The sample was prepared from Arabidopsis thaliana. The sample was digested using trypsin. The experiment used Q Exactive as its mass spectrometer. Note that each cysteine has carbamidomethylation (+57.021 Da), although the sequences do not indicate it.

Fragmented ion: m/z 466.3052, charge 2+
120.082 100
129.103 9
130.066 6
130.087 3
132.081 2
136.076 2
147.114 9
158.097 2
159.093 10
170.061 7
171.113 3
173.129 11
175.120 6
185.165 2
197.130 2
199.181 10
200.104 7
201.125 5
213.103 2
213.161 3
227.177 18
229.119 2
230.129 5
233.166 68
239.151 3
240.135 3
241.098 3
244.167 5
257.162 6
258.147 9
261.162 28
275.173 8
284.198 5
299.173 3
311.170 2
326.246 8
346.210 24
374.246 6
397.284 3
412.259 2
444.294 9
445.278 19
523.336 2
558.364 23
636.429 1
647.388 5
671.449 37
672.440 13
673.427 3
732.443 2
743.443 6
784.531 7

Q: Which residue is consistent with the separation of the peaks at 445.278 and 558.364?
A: The gap is 113.086, which matches leucine or isoleucine (L/I), residue mass 113.084.

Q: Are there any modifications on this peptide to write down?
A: The answer is no.

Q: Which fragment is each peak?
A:
120.08	Imm-F
129.10	y1-18
130.09	y1-17
147.11	y1
171.11	int. VA
185.17	int. LV-28
199.18	int. LL-28
200.10	int. AQ
213.16	int. LV
227.18	int. LL
233.17	a2
257.16	y2-18
258.15	y2-17
261.16	b2
275.17	y2
284.20	int. LVA
299.17	int. VAQ
326.25	int. LLV
346.21	y3
374.25	b3
397.28	int. LLVA
412.26	int. LVAQ
445.28	y4
558.36	y5
671.45	y6
784.53	y7

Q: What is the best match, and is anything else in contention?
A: FLLLVAQK
How sure: 0.99

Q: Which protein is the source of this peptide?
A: Protein argonaute 4 (AGO4, Q9ZVD5), residues 775 to 782; the same sequence is also encoded elsewhere (other genes: 4).

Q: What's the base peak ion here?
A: mz=120.082; ion=Imm-F; description=the immonium ion of phenylalanine

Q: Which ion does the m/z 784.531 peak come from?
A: That's y7 at m/z 784.531, in other words the last 7 residues (LLLVAQK), charge 1+.